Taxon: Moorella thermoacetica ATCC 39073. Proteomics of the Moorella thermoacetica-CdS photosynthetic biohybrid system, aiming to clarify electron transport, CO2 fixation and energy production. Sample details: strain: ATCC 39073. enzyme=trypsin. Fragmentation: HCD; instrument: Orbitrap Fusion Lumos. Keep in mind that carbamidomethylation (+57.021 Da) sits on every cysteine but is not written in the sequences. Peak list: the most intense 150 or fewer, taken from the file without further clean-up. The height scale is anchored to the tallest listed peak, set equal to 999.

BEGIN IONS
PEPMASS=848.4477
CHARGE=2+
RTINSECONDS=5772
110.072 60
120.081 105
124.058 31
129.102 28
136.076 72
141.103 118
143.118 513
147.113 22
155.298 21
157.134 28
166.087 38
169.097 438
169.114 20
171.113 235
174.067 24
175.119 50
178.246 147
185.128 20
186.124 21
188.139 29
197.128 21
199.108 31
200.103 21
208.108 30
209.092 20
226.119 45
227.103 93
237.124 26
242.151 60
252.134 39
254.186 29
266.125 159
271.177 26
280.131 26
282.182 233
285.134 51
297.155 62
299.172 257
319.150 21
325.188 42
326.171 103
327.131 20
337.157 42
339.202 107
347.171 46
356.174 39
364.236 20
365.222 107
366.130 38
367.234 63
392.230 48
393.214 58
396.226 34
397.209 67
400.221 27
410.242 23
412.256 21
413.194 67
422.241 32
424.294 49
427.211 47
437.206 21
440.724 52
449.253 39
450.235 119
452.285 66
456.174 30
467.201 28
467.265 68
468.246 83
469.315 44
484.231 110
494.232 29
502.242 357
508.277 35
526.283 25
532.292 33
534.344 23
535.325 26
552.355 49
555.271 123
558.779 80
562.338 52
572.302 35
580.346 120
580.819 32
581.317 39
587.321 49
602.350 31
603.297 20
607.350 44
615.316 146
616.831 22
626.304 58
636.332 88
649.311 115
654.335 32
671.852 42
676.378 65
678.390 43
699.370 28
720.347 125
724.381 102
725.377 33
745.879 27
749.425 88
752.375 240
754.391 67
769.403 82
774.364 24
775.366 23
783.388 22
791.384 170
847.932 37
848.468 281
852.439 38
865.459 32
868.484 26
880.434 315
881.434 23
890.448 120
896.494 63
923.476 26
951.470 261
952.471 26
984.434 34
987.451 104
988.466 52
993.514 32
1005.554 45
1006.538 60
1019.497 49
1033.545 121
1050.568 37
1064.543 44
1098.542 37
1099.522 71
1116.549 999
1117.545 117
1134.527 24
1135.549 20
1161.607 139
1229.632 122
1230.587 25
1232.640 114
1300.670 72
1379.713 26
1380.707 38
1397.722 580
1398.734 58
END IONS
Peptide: GIQPALPEVAAFHQAF (99%)
Modifications: none | Formula: C80H118N20O21 | Calculated monoisotopic mass: 1694.8780 Da | Precursor error: +1.7 ppm | Intensity explained: 60% | Bonds covered: 13 of 15 | Taxon: Moorella thermoacetica | Neutral mass: 1694.881 Da | Order not fixed by the main ion series: G1-I2, H13-Q14
Ion assignments:
1116.549: y10
1397.722: y13
143.118: a2
169.097: internal PA
502.242: y4
299.172: b3
171.113: b2
282.182: internal PAL
791.384: y7
266.125: internal HQ
615.316: y11^2
720.347: y6
1229.632: y11
580.346: b6
890.448: y8
450.235: b5-17
141.103: internal PA-28
1117.545: y10 isotope
649.311: y5
484.231: y4-18
339.202: internal IQP
120.081: imm(F)
326.171: internal PEV
227.103: internal PE
468.246: internal PEVAA
558.779: y10^2
1300.670: y12
1099.522: y10-17
467.265: b5
754.391: y14-18^2
397.209: internal PEVA
413.194: internal FHQ
297.155: internal QPA
242.151: internal IQ
110.072: imm(H)
1398.734: y13 isotope
562.338: b6-18
285.134: internal FH
1019.497: y9
552.355: a6
427.211: internal AAFH
347.171: y3-18
226.119: internal QP
607.350: internal PALPEV
356.174: internal AFH
449.253: b5-18
166.087: y1
1380.707: y13-17
1098.542: y10-18
508.277: internal PALPE
396.226: b4
199.108: internal PE-28
157.134: internal AL-28
699.370: y13^2
271.177: a3
237.124: y2
1379.713: y13-18
774.364: y7-17
410.242: internal IQPA
775.366: y7-17 isotope
200.103: internal QA
185.128: internal AL
209.092: internal PE-18